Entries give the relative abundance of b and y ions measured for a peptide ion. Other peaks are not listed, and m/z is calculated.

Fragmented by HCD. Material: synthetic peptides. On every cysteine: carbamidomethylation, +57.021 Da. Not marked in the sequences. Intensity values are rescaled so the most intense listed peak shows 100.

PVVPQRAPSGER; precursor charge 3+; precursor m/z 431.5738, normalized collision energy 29
[175.119,10%] y1, [197.128,36%] b2, [296.197,9%] b3, [450.736,2%] y8^2, [499.262,100%] y9^2, [545.268,4%] y5, [548.797,82%] y10^2, [598.331,41%] y11^2,
[616.305,2%] y6

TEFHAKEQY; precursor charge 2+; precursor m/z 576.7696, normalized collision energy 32
[182.081,33%] y1, [231.098,100%] b2, [310.140,11%] y2, [378.166,5%] b3, [388.190,47%] y6^2, [422.203,7%] b7^2, [461.725,50%] y7^2, [486.233,14%] b8^2,
[515.225,23%] b4, [526.246,6%] y8^2, [567.277,31%] y4, [586.262,28%] b5, [638.314,56%] y5, [714.357,13%] b6, [775.373,55%] y6, [843.400,13%] b7,
[922.442,34%] y7, [971.458,7%] b8

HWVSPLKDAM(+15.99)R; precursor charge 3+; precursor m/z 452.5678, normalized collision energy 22
[175.119,6%] y1, [304.153,10%] b5^2, [318.660,24%] y5^2, [322.154,2%] y2, [324.146,28%] b2, [393.191,18%] y3, [423.214,9%] b3, [423.729,16%] y7^2,
[467.245,21%] y8^2, [482.256,12%] b8^2, [508.218,55%] y4, [510.246,30%] b4, [516.779,50%] y9^2, [517.775,7%] b9^2, [607.299,3%] b5, [609.819,100%] y10^2,
[636.313,27%] y5, [720.383,37%] b6, [749.397,3%] y6, [846.450,4%] y7

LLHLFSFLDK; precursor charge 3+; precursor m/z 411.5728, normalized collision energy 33
[147.113,43%] y1, [262.140,82%] y2, [364.234,100%] b3, [375.224,59%] y3, [477.318,17%] b4, [503.771,28%] y8^2, [522.292,29%] y4, [560.313,7%] y9^2,
[609.324,31%] y5, [624.387,8%] b5, [711.419,7%] b6, [756.393,26%] y6, [869.477,28%] y7

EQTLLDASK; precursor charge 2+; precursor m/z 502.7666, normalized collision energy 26
[147.113,5%] y1, [234.145,10%] y2, [258.108,13%] b2, [305.182,19%] y3, [323.692,1%] y6^2, [359.156,2%] b3, [374.216,5%] y7^2, [420.209,64%] y4,
[438.245,1%] y8^2, [472.240,1%] b4, [533.293,100%] y5, [646.377,35%] y6, [747.425,81%] y7, [875.483,1%] y8

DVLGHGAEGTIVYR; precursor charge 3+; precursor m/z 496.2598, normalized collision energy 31
[175.119,18%] y1, [215.103,38%] b2, [219.129,2%] y3^2, [275.671,6%] y4^2, [328.187,2%] b3, [338.182,38%] y2, [418.698,1%] b9^2, [419.227,2%] y7^2,
[437.251,100%] y3, [469.222,2%] b10^2, [522.267,6%] b5, [550.335,43%] y4, [551.786,62%] y10^2, [579.289,5%] b6, [580.296,25%] y11^2, [636.838,65%] y12^2,
[650.326,9%] b7, [651.382,8%] y5, [686.373,1%] y13^2, [708.404,26%] y6, [779.368,9%] b8, [836.390,12%] b9, [837.446,14%] y7, [908.484,11%] y8,
[937.437,11%] b10, [965.505,44%] y9, [1050.521,2%] b11

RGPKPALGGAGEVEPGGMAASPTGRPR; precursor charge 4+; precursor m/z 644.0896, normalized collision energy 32
[175.119,6%] y1, [268.669,2%] b5^2, [272.172,7%] y2, [304.187,6%] b6^2, [342.201,2%] y6^2, [360.729,13%] b7^2, [385.717,2%] y7^2, [389.240,3%] b8^2,
[417.751,3%] b9^2, [418.884,22%] y13^3, [421.236,4%] y8^2, [439.278,22%] b4, [453.269,10%] b10^2, [456.754,6%] y9^2, [481.780,4%] b11^2, [522.274,2%] y10^2,
[546.301,23%] b12^2, [550.785,5%] y11^2, [579.296,11%] y12^2, [595.836,10%] b13^2, [607.367,4%] b6, [627.822,100%] y13^2, [660.357,13%] b14^2, [692.344,29%] y14^2,
[712.360,2%] y23^3, [720.452,3%] b7, [741.878,21%] y15^2, [765.905,2%] b17^2, [770.427,3%] y7, [806.399,8%] y16^2, [834.910,29%] y17^2, [870.428,8%] y18^2,
[898.939,9%] y19^2, [927.450,26%] y20^2, [983.992,4%] y21^2, [1019.510,2%] y22^2, [1091.596,5%] b12, [1319.707,3%] b14

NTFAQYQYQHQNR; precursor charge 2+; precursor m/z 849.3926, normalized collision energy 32
[175.119,10%] y1, [216.098,58%] b2, [289.162,17%] y2, [363.166,51%] b3, [417.220,33%] y3, [434.203,30%] b4, [554.279,54%] y4, [562.262,8%] b5,
[568.765,10%] y8^2, [632.794,7%] y9^2, [668.313,20%] y10^2, [682.338,38%] y5, [725.325,8%] b6, [741.847,18%] y11^2, [792.371,7%] y12^2, [845.401,61%] y6,
[973.460,77%] y7, [1136.523,100%] y8, [1264.582,62%] y9, [1281.565,4%] b10, [1335.619,61%] y10, [1482.687,22%] y11

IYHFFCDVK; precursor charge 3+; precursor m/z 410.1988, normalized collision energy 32
[147.113,67%] y1, [207.610,1%] b3^2, [246.181,100%] y2, [261.123,1%] y4^2, [277.155,1%] b2, [354.679,1%] b5^2, [361.208,14%] y3, [414.214,29%] b3,
[476.721,42%] y7^2, [521.239,32%] y4, [541.742,1%] b8^2, [558.253,8%] y8^2, [561.282,7%] b4, [668.307,32%] y5, [815.376,67%] y6, [868.381,1%] b6,
[952.435,4%] y7, [983.408,1%] b7

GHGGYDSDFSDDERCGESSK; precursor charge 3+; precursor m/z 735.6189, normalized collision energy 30
[147.113,25%] y1, [195.088,92%] b2, [234.145,27%] y2, [252.109,9%] b3, [321.177,29%] y3, [412.190,11%] y7^2, [472.194,10%] b5, [476.711,62%] y8^2,
[507.241,9%] y5, [534.225,26%] y9^2, [587.221,19%] b6, [667.272,7%] y6, [708.788,52%] y12^2, [789.280,45%] b8, [809.818,33%] y14^2, [867.331,19%] y15^2,
[942.840,17%] b17^2, [952.415,9%] y8, [977.374,24%] y17^2, [986.356,11%] b18^2, [1005.885,100%] y18^2, [1029.872,13%] b19^2, [1067.442,15%] y9, [1138.407,9%] b11,
[1182.469,11%] y10, [1253.434,18%] b12